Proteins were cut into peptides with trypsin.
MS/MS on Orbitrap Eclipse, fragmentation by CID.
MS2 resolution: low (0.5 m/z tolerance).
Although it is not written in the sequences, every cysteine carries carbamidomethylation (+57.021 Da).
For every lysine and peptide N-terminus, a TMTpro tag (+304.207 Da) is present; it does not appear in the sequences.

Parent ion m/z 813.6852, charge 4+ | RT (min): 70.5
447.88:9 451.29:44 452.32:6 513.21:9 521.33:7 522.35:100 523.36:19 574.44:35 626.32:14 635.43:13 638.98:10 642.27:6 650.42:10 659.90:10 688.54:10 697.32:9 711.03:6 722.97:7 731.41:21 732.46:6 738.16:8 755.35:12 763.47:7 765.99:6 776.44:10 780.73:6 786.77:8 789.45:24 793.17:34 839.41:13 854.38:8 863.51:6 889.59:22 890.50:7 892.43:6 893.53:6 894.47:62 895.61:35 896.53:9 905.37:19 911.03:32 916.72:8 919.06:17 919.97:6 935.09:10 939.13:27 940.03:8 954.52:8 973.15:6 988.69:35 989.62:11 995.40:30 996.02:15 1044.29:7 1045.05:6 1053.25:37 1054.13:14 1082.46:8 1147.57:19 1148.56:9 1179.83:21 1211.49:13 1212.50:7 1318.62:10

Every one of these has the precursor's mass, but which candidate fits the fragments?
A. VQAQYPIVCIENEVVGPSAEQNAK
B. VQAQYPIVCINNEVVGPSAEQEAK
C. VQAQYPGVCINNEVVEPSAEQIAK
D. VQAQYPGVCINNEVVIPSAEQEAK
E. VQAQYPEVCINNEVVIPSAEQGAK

Select C (VQAQYPGVCINNEVVEPSAEQIAK).

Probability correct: 99%
Annotation:
- b5++, 447.88
- y1, 451.29
- y1 iso1, 452.32
- y2, 522.35
- y2 iso1, 523.36
- y8++ or b8++, 574.44
- y3, 635.43
- y9++, 638.98
- y10++, 688.54
- b4, 731.41
- b4 iso1, 732.46
- y11++, 738.16
- y4, 763.47
- b13++, 889.59
- y5, 892.43
- b5, 894.47
- b5 iso1, 895.61
- y14++, 916.72
- b14++, 939.13
- y15++, 973.15
- b15++, 988.69
- y16++ or b16++, 1053.25
- b8 or y8, 1147.57
- y19++, 1179.83